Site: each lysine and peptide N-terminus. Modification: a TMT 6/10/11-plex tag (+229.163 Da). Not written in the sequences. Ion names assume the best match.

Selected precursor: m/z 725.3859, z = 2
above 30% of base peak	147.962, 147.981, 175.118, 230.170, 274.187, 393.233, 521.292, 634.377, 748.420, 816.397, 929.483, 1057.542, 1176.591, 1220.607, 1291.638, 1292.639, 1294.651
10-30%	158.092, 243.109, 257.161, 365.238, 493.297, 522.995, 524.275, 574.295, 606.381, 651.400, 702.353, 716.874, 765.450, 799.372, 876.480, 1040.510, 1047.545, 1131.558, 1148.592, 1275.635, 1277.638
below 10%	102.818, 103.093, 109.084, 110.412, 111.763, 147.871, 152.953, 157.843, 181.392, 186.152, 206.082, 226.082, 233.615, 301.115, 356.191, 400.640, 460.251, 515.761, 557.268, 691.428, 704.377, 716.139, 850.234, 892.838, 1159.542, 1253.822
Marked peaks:
175.118: y1
274.187: y2
460.251: y4
574.295: y5
702.353: y6
816.397: y7
929.483: y8
1057.542: y9
393.233: b1
521.292: b2
634.377: b3
748.420: b4
876.480: b5
1047.545: b7
1176.591: b8
158.092: y1-NH3
257.161: y2-NH3
557.268: y5-NH3
799.372: y7-NH3
1040.510: y9-NH3
365.238: a1
493.297: a2
606.381: a3
1148.592: a8
716.874: precursor-NH3++
243.109: int NQ
301.115: int NGE
356.191: int QIN
230.170: whole tag
Sequences that fit:
#1 YQINQNGEVR, 0.99
Modified residues: only the fixed ones; Formula: C59[13C]4H101N18[15N]O20; Theoretical neutral mass: 1448.7575 Da; Precursor mass error: -0.2 ppm; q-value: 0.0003; Stretches of unproven order: none

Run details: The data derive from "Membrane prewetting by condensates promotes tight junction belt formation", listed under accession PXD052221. This one is from Canis lupus familiaris. Experimental condition: strain: MDCK-II. The digest was prepared with trypsin. MS/MS acquired on Orbitrap Fusion Lumos.